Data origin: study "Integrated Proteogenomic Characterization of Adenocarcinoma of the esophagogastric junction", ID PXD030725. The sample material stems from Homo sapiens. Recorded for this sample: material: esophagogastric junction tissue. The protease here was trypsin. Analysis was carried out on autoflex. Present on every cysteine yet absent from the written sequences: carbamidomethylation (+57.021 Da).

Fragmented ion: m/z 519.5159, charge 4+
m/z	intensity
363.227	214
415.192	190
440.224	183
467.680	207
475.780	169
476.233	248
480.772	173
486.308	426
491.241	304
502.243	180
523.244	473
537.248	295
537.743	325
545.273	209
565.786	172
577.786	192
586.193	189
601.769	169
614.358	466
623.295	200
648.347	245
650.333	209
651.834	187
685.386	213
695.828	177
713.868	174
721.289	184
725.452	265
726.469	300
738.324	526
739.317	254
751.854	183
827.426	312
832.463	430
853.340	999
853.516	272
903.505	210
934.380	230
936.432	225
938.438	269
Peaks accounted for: 486.31 (y(4)+), 537.25 (b(10)++), 577.79 (b(11)-H2O++), 614.36 (y(6)+), 685.39 (y(7)+), 695.83 (b(13)++), 832.46 (y(8)+), 903.51 (y(9)+), 936.43 (b(9)+)
Proposed peptides: {"PAM[+15.9949]EGPHTVHVAFAGAPITR": "75%", "P[+15.9949]AMEGPHTVHVAFAGAPITR": "5%", "PAMEGP[+15.9949]HTVHVAFAGAPITR": "5%"}
The doubt is over which residue is modified.
Protein match: Filamin-C (FLNC, Q14315)
Residues: 442-461
Protein's organism: Homo sapiens